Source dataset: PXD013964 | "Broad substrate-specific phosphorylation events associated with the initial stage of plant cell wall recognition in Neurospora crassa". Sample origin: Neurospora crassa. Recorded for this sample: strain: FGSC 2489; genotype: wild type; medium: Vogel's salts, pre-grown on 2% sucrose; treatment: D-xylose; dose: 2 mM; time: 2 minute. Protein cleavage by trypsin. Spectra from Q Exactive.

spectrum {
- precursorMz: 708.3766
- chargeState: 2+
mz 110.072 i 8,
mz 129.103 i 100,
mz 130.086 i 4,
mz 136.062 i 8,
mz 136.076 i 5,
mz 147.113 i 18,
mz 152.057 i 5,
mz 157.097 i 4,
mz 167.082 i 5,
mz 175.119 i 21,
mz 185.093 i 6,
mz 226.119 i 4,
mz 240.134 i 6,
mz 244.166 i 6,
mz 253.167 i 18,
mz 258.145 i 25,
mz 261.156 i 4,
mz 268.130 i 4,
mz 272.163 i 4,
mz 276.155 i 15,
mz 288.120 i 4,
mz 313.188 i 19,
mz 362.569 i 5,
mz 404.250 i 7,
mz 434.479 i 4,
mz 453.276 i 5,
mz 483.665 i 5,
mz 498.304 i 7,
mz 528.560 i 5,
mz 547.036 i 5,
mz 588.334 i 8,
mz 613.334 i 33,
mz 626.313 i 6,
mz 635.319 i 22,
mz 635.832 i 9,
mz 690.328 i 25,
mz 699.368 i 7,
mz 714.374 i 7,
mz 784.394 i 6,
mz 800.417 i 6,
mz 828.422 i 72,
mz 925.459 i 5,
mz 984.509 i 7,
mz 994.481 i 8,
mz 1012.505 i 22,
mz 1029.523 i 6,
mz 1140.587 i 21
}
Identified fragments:
y1-H2O 129.10
y1-NH3 130.09
y1 147.11
int(PS-CO) 157.10
int(PS-H2O) 167.08
int(PS) 185.09
b2-NH3 253.17
y2-H2O 258.15
y2 276.16
int(PSK) 313.19
y3 404.25
b4 498.30
y5 588.33
b5 613.33
b11-H2O++ 626.31
b11++ 635.32
precursor-H2O++ 699.37
b6 714.37
b7 828.42
b8 925.46
a9 984.51
b9-H2O 994.48
b9 1012.51
b10 1140.59
Call: LRLDDTNPSKEK, probability 99%
Modifications: none; Molecular formula: C59H102N18O22; Theoretical neutral mass: 1414.7416 Da; Precursor mass error: -2.1 ppm; Matched intensity: 74%; Bonds covered: 8 of 11; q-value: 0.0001; Neutral mass: 1414.739 Da